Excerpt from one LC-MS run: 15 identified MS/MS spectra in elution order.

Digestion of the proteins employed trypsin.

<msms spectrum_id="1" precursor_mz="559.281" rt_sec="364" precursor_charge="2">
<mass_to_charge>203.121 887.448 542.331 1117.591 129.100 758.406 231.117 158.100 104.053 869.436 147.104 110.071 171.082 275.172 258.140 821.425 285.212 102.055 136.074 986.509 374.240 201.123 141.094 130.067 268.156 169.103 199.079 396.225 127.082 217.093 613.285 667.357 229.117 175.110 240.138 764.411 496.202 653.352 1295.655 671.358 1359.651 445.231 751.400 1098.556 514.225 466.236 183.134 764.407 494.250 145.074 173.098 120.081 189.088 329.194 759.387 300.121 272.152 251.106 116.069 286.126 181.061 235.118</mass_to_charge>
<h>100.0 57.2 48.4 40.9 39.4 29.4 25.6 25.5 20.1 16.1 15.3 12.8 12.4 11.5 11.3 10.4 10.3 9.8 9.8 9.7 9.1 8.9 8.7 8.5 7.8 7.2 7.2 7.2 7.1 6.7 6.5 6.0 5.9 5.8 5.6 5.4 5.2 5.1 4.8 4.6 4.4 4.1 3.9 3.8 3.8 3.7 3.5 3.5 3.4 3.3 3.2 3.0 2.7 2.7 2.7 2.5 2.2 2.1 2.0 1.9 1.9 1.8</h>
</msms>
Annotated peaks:
m/z 275.172: y_2
m/z 374.240: y_3
m/z 542.331: y_5
m/z 758.406: y_7
m/z 887.448: y_8
m/z 986.509: y_9
m/z 231.117: b_2
m/z 869.436: y_8-H2O
m/z 203.121: a_2
m/z 201.123: int. VE-CO
m/z 229.117: int. VE
m/z 396.225: int. PAVQ
m/z 102.055: E immonium
m/z 104.053: M immonium
Potential peptides: {"MVESEPAVQK": "confident, 99%"}

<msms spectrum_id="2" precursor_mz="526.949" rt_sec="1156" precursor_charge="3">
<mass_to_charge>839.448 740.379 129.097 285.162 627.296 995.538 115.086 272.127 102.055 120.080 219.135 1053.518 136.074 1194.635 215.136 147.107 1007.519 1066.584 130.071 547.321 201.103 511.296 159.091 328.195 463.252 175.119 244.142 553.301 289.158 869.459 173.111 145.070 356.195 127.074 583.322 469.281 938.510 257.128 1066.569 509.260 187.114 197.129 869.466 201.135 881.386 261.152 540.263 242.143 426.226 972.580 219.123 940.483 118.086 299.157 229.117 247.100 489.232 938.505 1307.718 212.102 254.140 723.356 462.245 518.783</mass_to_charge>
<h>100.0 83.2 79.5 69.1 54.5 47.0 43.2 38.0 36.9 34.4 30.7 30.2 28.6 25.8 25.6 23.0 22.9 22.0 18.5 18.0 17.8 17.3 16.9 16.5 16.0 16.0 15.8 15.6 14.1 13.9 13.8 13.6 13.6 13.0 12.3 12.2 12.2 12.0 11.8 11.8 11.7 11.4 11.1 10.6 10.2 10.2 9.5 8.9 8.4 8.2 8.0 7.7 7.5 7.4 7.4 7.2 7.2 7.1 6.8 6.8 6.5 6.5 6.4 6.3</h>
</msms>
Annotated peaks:
m/z 175.119: y_1
m/z 289.158: y_3
m/z 426.226: y_4
m/z 540.263: y_5
m/z 627.296: y_6
m/z 938.510: y_9
m/z 995.538: y_10
m/z 1066.569: y_11
m/z 1194.635: y_13
m/z 1307.718: y_14
m/z 272.127: b_3
m/z 740.379: b_9
m/z 839.448: b_10
m/z 723.356: y_7-NH3
m/z 115.086: a_2
m/z 102.055: E immonium
Potential peptides: {"AAEIGAAGVVLSNHGGR": "confident, 99%"}

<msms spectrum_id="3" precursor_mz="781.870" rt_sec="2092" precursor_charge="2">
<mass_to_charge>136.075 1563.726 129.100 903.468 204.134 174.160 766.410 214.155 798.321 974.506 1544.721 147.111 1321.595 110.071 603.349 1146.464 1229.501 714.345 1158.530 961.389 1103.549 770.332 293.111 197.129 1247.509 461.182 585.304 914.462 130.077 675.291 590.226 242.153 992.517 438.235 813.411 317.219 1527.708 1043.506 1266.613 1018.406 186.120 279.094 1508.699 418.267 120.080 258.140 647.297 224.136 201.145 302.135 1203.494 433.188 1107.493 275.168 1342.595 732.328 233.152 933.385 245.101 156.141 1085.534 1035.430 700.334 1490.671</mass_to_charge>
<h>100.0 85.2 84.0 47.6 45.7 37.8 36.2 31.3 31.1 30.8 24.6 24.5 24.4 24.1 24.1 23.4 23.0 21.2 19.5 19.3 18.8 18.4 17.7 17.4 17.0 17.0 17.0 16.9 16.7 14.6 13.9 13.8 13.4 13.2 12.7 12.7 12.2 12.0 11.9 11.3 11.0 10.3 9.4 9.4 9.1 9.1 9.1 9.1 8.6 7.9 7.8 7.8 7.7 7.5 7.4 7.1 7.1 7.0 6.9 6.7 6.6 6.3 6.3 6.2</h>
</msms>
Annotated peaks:
m/z 147.111: y_1
m/z 275.168: y_2
m/z 438.235: y_3
m/z 585.304: y_4
m/z 714.345: y_5
m/z 813.411: y_6
m/z 914.462: y_7
m/z 1043.506: y_8
m/z 1158.530: y_9
m/z 1321.595: y_10
m/z 242.153: b_2
m/z 224.136: b_2-H2O
m/z 1107.493: b_9-H2O
m/z 214.155: a_2
m/z 120.080: F immonium
m/z 136.075: Y immonium
Potential peptides: {"QLYDETVEFYQK": "confident, 99%"}

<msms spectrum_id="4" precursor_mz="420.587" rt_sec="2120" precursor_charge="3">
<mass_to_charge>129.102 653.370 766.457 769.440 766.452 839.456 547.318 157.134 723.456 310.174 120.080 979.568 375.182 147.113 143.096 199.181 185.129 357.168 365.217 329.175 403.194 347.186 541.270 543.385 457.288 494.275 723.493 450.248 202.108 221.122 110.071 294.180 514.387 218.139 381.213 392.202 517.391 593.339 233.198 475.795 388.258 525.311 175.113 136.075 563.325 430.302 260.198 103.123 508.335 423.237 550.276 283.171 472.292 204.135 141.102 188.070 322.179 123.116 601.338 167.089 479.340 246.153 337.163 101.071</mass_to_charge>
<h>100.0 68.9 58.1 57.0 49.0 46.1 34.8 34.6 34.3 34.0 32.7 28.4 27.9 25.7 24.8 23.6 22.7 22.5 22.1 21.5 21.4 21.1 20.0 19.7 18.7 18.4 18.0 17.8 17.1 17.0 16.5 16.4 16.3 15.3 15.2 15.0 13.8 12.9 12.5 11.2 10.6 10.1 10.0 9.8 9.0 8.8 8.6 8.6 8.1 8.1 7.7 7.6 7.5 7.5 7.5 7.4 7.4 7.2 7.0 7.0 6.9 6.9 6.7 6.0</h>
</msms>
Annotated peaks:
m/z 147.113: y_1
m/z 204.135: y_2
m/z 388.258: y_4
m/z 525.311: y_5
m/z 653.370: y_7
m/z 766.457: y_8
m/z 475.795: y_10++
m/z 310.174: b_3
m/z 381.213: b_4
m/z 129.102: y_1-H2O
m/z 101.071: Q immonium
m/z 110.071: H immonium
Potential peptides: {"(pyro)-QVVALLGAHALGK": "confident, 99%"}

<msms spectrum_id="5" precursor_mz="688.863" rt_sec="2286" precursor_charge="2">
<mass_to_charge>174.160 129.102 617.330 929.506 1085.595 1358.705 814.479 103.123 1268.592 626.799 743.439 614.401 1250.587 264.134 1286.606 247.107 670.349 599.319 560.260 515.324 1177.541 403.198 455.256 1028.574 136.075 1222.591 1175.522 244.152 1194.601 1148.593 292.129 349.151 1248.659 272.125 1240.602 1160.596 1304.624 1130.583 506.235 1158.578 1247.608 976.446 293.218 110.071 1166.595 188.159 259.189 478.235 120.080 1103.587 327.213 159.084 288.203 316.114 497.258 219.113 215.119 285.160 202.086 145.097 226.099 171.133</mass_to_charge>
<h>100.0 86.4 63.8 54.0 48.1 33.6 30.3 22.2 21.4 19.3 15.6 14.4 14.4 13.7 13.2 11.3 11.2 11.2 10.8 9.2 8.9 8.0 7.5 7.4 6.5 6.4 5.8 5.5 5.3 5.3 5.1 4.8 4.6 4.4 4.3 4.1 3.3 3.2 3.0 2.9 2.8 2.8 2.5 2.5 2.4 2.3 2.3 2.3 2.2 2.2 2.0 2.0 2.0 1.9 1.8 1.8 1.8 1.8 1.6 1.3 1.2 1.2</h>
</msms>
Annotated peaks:
m/z 288.203: y_2
m/z 614.401: y_5
m/z 743.439: y_6
m/z 814.479: y_7
m/z 929.506: y_8
m/z 1028.574: y_9
m/z 1085.595: y_10
m/z 1248.659: y_11
m/z 292.129: b_2
m/z 349.151: b_3
m/z 264.134: a_2
m/z 272.125: int. GVD
m/z 316.114: int. DAE
m/z 136.075: Y immonium
Potential peptides: {"QYGVDAEVINLR": "confident, 99%"}

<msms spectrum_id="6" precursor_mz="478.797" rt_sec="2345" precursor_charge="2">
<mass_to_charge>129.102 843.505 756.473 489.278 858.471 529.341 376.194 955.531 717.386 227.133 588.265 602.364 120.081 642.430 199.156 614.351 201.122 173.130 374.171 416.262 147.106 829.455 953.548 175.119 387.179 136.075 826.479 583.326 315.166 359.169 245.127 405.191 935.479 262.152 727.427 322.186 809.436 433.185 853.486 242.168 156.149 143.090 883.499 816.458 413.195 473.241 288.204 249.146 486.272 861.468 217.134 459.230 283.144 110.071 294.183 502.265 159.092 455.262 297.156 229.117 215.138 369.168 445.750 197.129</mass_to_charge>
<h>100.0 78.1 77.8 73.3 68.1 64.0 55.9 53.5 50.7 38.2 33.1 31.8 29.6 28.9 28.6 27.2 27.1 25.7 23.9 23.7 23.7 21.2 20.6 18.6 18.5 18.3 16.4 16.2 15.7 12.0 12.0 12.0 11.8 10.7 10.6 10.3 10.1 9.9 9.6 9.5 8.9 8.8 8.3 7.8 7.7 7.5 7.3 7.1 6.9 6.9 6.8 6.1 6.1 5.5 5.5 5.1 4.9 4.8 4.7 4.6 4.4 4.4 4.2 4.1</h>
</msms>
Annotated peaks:
m/z 175.119: y_1
m/z 288.204: y_2
m/z 416.262: y_3
m/z 529.341: y_4
m/z 642.430: y_5
m/z 756.473: y_6
m/z 843.505: y_7
m/z 201.122: b_2
m/z 315.166: b_3
m/z 826.479: y_7-NH3
m/z 297.156: b_3-H2O
m/z 173.130: a_2
Potential peptides: {"LSNLLQLR": "confident, 99%"}

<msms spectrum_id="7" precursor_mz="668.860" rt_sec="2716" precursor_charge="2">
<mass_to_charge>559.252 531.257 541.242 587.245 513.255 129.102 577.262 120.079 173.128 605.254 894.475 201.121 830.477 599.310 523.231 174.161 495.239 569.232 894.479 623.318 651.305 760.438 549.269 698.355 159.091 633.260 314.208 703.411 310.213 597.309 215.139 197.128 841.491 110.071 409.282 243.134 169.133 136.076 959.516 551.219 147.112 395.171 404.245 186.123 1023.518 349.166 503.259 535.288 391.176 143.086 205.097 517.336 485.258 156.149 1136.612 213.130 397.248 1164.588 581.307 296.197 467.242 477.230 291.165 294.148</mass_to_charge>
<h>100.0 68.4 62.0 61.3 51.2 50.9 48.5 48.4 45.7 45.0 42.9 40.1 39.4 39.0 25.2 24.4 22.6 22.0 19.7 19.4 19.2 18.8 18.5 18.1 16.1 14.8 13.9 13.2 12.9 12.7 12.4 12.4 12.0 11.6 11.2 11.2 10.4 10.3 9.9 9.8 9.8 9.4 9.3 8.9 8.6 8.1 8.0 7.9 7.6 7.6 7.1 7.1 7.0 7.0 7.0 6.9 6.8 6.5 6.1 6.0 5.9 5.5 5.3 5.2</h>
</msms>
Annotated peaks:
m/z 147.112: y_1
m/z 294.148: y_2
m/z 698.355: y_6
m/z 894.475: y_8
m/z 1023.518: y_9
m/z 1136.612: y_10
m/z 201.121: b_2
m/z 314.208: b_3
m/z 129.102: y_1-H2O
m/z 535.288: y_5-CH4SO
m/z 830.477: y_8-CH4SO
m/z 959.516: y_9-CH4SO
m/z 503.259: y_9-H2O++
m/z 296.197: b_3-H2O
m/z 173.128: a_2
m/z 120.079: F immonium
Potential peptides: {"SIIEPVVSFAM(ox)K": "confident, 98%"}

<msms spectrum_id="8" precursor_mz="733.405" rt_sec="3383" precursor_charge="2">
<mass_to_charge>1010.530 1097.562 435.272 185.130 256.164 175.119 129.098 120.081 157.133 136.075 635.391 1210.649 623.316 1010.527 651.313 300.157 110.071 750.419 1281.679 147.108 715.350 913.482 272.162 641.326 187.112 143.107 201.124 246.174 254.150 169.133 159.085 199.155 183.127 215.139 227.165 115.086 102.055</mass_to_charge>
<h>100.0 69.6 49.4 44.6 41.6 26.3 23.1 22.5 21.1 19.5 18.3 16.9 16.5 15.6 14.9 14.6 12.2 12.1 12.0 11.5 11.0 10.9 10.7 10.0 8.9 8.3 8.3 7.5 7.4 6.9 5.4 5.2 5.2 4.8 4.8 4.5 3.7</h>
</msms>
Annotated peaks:
m/z 175.119: y_1
m/z 635.391: y_5
m/z 750.419: y_6
m/z 913.482: y_7
m/z 1010.530: y_8
m/z 1097.562: y_9
m/z 1210.649: y_10
m/z 1281.679: y_11
m/z 185.130: b_2
m/z 256.164: b_3
m/z 157.133: a_2
m/z 201.124: int. LS
m/z 254.150: int. ALS-H2O
m/z 272.162: int. ALS
m/z 136.075: Y immonium
Potential peptides: {"LAALSPYDYLIAR": "confident, 99%"}

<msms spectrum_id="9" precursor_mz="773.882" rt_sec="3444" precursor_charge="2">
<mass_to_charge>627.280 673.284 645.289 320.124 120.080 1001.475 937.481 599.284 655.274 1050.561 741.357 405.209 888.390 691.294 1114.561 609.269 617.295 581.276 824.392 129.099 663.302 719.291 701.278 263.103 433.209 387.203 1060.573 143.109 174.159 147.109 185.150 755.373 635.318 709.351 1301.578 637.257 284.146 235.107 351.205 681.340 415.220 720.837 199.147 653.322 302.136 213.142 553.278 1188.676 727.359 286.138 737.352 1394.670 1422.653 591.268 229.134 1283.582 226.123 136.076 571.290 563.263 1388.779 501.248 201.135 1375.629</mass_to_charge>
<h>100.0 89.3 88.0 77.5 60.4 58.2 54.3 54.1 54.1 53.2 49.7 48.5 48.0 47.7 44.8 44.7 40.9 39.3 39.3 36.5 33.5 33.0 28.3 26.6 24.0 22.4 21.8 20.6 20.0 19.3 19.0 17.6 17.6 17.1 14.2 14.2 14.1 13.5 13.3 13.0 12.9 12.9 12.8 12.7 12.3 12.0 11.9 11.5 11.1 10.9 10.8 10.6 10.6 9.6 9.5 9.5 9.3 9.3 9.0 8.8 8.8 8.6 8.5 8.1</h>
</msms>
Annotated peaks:
m/z 351.205: y_3
m/z 741.357: y_7
m/z 888.390: y_8
m/z 1001.475: y_9
m/z 501.248: y_9++
m/z 1114.561: y_10
m/z 263.103: b_2
m/z 320.124: b_3
m/z 433.209: b_4
m/z 824.392: y_8-CH4SO
m/z 937.481: y_9-CH4SO
m/z 1050.561: y_10-CH4SO
m/z 235.107: a_2
m/z 286.138: int. DGI
m/z 120.080: F immonium
Potential peptides: {"FDGIIIM(ox)GGFEGFK": "confident, 99%"}

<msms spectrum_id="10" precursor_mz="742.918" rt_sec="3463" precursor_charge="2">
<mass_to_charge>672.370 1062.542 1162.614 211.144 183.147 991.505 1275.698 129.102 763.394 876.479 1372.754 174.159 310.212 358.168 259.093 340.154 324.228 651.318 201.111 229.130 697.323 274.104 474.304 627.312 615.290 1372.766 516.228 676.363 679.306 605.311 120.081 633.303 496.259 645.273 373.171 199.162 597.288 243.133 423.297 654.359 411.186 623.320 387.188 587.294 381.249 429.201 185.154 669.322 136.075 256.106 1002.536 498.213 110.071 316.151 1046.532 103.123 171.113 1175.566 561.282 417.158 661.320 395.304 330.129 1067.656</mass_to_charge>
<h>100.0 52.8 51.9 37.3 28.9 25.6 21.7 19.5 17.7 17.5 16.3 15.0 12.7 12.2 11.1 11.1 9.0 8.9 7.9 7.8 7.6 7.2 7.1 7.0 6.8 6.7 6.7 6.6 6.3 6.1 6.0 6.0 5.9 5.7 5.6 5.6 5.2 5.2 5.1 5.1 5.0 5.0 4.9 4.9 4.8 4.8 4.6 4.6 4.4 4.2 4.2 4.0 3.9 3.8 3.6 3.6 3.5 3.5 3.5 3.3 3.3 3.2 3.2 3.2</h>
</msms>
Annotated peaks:
m/z 474.304: y_4
m/z 676.363: y_6
m/z 763.394: y_7
m/z 876.479: y_8
m/z 991.505: y_9
m/z 496.259: y_9++
m/z 1062.542: y_10
m/z 211.144: b_2
m/z 324.228: b_3
m/z 423.297: b_4
m/z 183.147: a_2
m/z 395.304: a_4
m/z 310.212: int. PIV
m/z 316.151: int. DLS
m/z 381.249: int. PIVA
m/z 387.188: int. ADLS
Potential peptides: {"IPIVADLSSDVLSR": "confident, 99%"}

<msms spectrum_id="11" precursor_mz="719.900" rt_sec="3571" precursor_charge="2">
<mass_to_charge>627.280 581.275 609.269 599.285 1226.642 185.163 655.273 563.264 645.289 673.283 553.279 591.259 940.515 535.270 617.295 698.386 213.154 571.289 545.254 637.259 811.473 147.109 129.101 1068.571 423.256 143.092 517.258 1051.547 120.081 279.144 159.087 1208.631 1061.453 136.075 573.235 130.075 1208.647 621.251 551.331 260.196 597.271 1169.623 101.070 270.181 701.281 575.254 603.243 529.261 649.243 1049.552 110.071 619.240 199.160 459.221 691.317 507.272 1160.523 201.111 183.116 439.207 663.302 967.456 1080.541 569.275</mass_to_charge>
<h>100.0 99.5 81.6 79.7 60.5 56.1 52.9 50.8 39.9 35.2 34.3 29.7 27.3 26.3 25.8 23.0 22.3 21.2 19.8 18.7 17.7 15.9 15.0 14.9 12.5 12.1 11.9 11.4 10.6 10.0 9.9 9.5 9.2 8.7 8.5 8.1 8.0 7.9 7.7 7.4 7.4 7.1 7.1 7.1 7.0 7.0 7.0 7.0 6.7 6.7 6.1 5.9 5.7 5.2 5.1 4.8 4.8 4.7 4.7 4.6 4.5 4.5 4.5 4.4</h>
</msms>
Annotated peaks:
m/z 260.196: y_2
m/z 423.256: y_3
m/z 698.386: y_5
m/z 811.473: y_6
m/z 940.515: y_7
m/z 1068.571: y_8
m/z 1169.623: y_9
m/z 1226.642: y_10
m/z 270.181: b_3
m/z 129.101: y_1-H2O
m/z 1051.547: y_8-NH3
m/z 1208.631: y_10-H2O
m/z 185.163: a_2
m/z 101.070: Q immonium
m/z 120.081: F immonium
m/z 136.075: Y immonium
Potential peptides: {"VLGTQELFQYLK": "confident, 99%"}

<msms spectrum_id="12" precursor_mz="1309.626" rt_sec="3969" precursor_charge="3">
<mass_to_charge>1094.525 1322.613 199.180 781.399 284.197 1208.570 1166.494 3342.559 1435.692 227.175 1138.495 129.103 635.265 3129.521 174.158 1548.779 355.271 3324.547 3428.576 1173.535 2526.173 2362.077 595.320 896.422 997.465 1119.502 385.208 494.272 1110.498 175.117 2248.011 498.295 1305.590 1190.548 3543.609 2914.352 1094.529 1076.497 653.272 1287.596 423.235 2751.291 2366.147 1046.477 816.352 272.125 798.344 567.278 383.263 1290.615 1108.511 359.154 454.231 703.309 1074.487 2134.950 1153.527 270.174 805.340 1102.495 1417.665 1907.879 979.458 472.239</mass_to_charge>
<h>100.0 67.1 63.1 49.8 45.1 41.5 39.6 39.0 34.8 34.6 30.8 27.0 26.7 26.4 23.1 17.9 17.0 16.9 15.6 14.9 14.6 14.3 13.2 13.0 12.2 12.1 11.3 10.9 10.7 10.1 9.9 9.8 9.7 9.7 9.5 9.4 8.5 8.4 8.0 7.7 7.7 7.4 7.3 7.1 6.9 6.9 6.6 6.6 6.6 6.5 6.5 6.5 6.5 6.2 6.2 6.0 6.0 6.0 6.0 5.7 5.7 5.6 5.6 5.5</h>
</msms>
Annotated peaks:
m/z 175.117: y_1
m/z 423.235: y_3
m/z 494.272: y_4
m/z 595.320: y_5
m/z 781.399: y_6
m/z 896.422: y_7
m/z 997.465: y_8
m/z 1094.525: y_9
m/z 1208.570: y_10
m/z 1322.613: y_11
m/z 1435.692: y_12
m/z 1548.779: y_13
m/z 3342.559: y_29
m/z 227.175: b_2
m/z 284.197: b_3
m/z 383.263: b_4
m/z 498.295: b_5
m/z 1108.511: b_21++
m/z 979.458: y_8-H2O
m/z 1190.548: y_10-H2O
m/z 1305.590: y_11-NH3
m/z 1173.535: y_20-H2O++
m/z 2751.291: y_23-NH3
m/z 3324.547: y_29-H2O
m/z 2362.077: b_22-NH3
m/z 199.180: a_2
m/z 355.271: a_4
m/z 272.125: int. GVD
m/z 359.154: int. GVDS
m/z 385.208: int. IGVD
Potential peptides: {"IIGVDSPDGGTFQLYGHNENTYLINNPTDWTATFR": "confident, 99%"}

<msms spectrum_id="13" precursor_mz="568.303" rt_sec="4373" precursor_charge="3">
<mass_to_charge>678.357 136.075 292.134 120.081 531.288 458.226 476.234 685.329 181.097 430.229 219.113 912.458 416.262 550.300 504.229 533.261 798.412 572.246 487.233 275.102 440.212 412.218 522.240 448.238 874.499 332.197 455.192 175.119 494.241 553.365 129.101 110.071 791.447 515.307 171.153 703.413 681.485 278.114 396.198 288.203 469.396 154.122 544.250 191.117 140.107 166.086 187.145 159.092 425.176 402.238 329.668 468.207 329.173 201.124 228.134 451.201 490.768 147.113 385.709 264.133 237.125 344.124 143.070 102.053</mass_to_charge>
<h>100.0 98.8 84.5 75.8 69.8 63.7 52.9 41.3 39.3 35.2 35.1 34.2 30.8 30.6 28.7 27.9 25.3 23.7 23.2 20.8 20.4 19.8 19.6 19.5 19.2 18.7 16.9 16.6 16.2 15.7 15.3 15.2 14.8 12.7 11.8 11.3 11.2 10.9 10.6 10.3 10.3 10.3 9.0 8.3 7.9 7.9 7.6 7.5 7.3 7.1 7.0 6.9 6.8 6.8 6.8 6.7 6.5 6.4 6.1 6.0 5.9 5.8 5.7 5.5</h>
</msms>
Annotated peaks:
m/z 175.119: y_1
m/z 288.203: y_2
m/z 416.262: y_3
m/z 531.288: y_4
m/z 678.357: y_5
m/z 791.447: y_6
m/z 425.176: b_4
m/z 572.246: b_5
m/z 685.329: b_6
m/z 798.412: b_7
m/z 912.458: b_8
m/z 544.250: a_5
m/z 110.071: H immonium
m/z 120.081: F immonium
Potential peptides: {"ADTHFLLNIFDQLR": "confident, 99%"}

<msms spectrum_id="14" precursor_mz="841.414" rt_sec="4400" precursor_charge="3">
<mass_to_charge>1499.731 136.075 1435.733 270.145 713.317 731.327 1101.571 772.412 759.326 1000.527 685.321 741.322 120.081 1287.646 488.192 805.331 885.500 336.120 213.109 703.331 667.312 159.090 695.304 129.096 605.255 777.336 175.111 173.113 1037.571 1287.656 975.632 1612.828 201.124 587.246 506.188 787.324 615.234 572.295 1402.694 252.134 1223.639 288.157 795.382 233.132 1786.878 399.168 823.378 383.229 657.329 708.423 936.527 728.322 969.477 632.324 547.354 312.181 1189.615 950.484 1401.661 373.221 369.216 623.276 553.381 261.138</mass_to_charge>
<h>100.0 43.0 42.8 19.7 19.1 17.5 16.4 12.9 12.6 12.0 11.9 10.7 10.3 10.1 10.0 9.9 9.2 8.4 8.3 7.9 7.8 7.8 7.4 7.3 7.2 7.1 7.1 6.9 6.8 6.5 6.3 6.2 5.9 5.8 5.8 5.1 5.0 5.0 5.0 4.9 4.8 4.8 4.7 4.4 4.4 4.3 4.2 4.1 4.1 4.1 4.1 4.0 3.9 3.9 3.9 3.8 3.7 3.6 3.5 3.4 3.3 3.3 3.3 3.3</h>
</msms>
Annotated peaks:
m/z 312.181: y_2
m/z 572.295: y_4
m/z 772.412: y_6
m/z 885.500: y_7
m/z 1000.527: y_8
m/z 1101.571: y_9
m/z 1287.656: y_10
m/z 1402.694: y_11
m/z 1499.731: y_12
m/z 1612.828: y_13
m/z 1786.878: y_15
m/z 950.484: y_16++
m/z 336.120: b_3
m/z 623.276: b_6
m/z 823.378: b_8
m/z 936.527: y_8-CH4SO
m/z 1037.571: y_9-CH4SO
m/z 1435.733: y_12-CH4SO
m/z 506.188: b_5-H2O
m/z 605.255: b_6-H2O
m/z 201.124: int. TV
m/z 270.145: int. STV-H2O
m/z 288.157: int. STV
m/z 399.168: int. PDW
m/z 728.322: int. PDWTDL
m/z 136.075: Y immonium
m/z 159.090: W immonium
Potential peptides: {"DGYSTVISSIPDWTDLSIM(ox)IHR": "confident, 99%"}

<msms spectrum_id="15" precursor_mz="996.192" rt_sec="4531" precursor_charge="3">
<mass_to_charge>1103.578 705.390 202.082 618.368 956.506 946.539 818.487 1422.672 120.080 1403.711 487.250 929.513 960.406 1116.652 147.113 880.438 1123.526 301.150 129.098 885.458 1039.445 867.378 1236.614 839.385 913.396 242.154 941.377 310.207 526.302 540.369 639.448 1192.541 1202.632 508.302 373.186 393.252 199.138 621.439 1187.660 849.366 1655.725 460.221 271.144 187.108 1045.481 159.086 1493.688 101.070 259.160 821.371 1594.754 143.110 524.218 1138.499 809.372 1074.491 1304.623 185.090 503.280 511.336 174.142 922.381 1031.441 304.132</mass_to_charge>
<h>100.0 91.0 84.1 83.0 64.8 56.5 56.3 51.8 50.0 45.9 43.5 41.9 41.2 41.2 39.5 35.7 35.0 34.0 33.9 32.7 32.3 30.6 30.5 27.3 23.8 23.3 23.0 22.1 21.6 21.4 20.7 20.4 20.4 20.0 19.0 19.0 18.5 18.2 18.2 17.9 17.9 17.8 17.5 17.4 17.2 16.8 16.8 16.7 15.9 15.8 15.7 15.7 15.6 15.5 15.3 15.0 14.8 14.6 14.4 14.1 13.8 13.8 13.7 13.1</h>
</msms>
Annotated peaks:
m/z 147.113: y_1
m/z 503.280: y_4
m/z 880.438: y_7
m/z 1123.526: y_9
m/z 1236.614: y_10
m/z 1422.672: y_12
m/z 1493.688: y_13
m/z 1594.754: y_14
m/z 540.369: b_5
m/z 639.448: b_6
m/z 301.150: y_5-NH3++
m/z 310.207: b_3-H2O
m/z 621.439: b_6-H2O
m/z 101.070: Q immonium
Potential peptides: {"LLTIVVVGGGPTGVETAGELQDYVDQDLK": "fairly confident, 90%"}
Looks chimeric with: GVM(ox)GYTEDAVVSSDFLGDTHSSIFDAAAGIQLSPQFVK, charge 4, m/z 994.73; its peaks: b_3 304.132, y_3 393.252, b_5 524.218, y_6 705.390, y_8 946.539, b_11 1138.499